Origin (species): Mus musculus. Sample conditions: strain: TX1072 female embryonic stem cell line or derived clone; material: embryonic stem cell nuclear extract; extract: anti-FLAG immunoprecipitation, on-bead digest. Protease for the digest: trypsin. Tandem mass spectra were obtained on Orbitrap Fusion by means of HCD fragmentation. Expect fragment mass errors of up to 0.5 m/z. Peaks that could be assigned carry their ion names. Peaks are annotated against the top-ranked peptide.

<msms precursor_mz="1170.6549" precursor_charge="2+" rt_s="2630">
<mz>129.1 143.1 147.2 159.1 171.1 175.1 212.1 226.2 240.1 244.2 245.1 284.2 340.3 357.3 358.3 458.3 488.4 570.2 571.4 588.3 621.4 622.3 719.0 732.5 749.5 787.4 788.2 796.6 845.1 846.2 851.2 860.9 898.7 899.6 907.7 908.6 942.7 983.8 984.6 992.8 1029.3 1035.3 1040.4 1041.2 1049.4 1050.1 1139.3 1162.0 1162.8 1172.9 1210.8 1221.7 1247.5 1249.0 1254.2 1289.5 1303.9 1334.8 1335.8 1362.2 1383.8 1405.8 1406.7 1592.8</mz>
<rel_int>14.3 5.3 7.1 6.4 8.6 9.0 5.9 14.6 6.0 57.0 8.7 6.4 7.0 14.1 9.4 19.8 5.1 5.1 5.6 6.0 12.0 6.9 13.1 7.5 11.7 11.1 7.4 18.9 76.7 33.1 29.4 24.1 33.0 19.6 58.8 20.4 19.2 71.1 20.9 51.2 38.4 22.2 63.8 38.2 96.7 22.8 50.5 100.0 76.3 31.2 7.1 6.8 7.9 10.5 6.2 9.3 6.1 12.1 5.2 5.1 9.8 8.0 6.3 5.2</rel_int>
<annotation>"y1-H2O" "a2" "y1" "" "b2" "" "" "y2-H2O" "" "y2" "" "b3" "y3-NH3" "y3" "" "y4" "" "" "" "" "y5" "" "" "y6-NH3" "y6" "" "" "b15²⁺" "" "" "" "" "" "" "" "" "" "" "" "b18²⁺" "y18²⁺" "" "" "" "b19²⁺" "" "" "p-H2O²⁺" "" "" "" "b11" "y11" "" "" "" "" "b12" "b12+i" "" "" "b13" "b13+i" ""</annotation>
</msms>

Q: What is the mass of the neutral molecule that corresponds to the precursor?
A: 2339.295 Da, obtained as 2 × (m/z − 1.00728).

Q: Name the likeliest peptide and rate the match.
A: GIIPNKNRAEQLASVQYTLPK [very high, 99%]

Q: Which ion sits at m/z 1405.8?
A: m/z 1405.8 is b13: the first 13 residues (GIIPNKNRAEQLA), charge 1+.

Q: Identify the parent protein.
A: Tight junction protein 1 (Tjp1, P39447), residues 572 to 592.

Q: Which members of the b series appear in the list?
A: b2, b3, b11, b12, b13, b15, b18 and b19.